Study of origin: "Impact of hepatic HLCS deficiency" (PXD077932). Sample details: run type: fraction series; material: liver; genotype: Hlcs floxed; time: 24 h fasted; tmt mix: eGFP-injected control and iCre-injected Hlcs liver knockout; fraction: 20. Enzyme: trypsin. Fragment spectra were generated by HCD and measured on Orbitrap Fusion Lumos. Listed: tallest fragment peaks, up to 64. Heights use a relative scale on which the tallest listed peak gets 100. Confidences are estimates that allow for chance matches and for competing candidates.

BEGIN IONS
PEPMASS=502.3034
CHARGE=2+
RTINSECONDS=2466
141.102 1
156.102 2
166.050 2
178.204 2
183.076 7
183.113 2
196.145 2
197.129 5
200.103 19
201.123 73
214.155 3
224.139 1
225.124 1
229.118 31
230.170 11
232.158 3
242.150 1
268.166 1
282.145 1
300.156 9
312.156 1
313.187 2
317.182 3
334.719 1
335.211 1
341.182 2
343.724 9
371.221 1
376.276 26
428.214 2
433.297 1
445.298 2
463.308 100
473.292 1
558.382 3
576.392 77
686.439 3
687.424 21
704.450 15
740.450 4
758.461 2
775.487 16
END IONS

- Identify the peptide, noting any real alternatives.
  {"DIAQLSK[TMT6plex]": "99%"}

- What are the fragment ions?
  [(200.103, "internal AQ"), (201.123, "a2+"), (214.155, "internal QL-CO"), (229.118, "b2+"), (230.170, "cleaved tag"), (242.150, "internal QL"), (282.145, "b3-H2O+"), (300.156, "b3+"), (313.187, "internal IAQ"), (343.724, "y4-H2O++"), (376.276, "y1+"), (428.214, "b4+"), (445.298, "y2-H2O+"), (463.308, "y2+"), (558.382, "y3-H2O+"), (576.392, "y3+"), (686.439, "y4-H2O+"), (687.424, "y4-NH3+"), (704.450, "y4+"), (758.461, "y5-NH3+"), (775.487, "y5+")]

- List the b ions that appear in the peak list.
  b2, b3 and b4.

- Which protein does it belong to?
  Regulator of microtubule dynamics protein 1 (Rmdn1, Q9DCV4), residues 122 to 128.